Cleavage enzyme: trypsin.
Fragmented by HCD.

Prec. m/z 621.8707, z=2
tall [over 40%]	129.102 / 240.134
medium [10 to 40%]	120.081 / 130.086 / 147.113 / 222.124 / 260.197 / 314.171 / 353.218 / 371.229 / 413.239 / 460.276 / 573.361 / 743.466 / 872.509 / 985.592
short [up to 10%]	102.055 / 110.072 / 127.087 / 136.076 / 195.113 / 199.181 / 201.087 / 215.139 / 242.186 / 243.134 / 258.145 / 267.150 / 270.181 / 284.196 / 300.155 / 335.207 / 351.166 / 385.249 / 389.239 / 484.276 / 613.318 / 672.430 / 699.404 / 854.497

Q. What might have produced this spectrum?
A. EKLEAVIAELK (prob. 99%)

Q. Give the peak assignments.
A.
* 129.102 = y1-H2O
* 240.134 = b2-H2O
* 371.229 = b3
* 260.197 = y2
* 314.171 = internal LEA
* 147.113 = y1
* 460.276 = y4
* 872.509 = y8
* 985.592 = y9
* 743.466 = y7
* 573.361 = y5
* 413.239 = internal LEAV
* 130.086 = y1-NH3
* 353.218 = b3-H2O
* 300.155 = internal EAV
* 258.145 = b2
* 201.087 = internal EA
* 672.430 = y6
* 243.134 = internal LE
* 389.239 = y3
* 284.196 = internal AVI
* 242.186 = y2-H2O
* 215.139 = internal LE-CO
* 102.055 = a1
* 854.497 = b8

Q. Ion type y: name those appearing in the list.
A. y1, y2, y3, y4, y5, y6, y7, y8 and y9.